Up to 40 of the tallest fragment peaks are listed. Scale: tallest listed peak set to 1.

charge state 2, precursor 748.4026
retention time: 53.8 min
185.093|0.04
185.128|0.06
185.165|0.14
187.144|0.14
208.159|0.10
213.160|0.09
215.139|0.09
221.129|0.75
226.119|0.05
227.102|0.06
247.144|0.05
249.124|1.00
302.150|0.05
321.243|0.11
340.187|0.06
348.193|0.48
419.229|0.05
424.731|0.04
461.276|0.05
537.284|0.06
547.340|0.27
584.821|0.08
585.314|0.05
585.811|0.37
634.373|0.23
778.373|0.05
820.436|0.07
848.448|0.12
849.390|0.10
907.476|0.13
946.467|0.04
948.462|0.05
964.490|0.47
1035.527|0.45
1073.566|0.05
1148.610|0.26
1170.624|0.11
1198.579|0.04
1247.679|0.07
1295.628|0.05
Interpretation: TFVLAGSADSPELGK[Label:2H(4)]
Est. probability: 0.99
Calculated monoisotopic mass: 1494.7868 Da
Mass error: +2.6 ppm
Share of listed intensity explained: 75%
Bond coverage: 10 of 14
Protein match: Synemin (SYNM, O15061)
Organism: Homo sapiens
Order taken from the database: T1-F2, A8-D9, P11-E12, G14-K15
Annotation: 185.093 -> int. SP | 185.128 -> int. LA | 185.165 -> int. VL-CO | 208.159 -> y2 | 213.160 -> int. VL | 221.129 -> a2 | 227.102 -> int. PE | 247.144 -> int. FV | 249.124 -> b2 | 321.243 -> y3 | 340.187 -> int. PEL | 348.193 -> b3 | 461.276 -> b4 | 547.340 -> y5 | 634.373 -> y6 | 820.436 -> y8 | 907.476 -> y9 | 964.490 -> y10 | 1035.527 -> y11 | 1148.610 -> y12 | 1247.679 -> y13

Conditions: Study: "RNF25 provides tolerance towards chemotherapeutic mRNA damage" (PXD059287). Source species: Homo sapiens. Experimental condition: strain: HAP1; material: cells; dose: 5 µM; time: 4 hours; extract: diGly (ubiquitin remnant) peptide enrichment. Protease for the digest: trypsin. Acquired on Q Exactive Plus with HCD.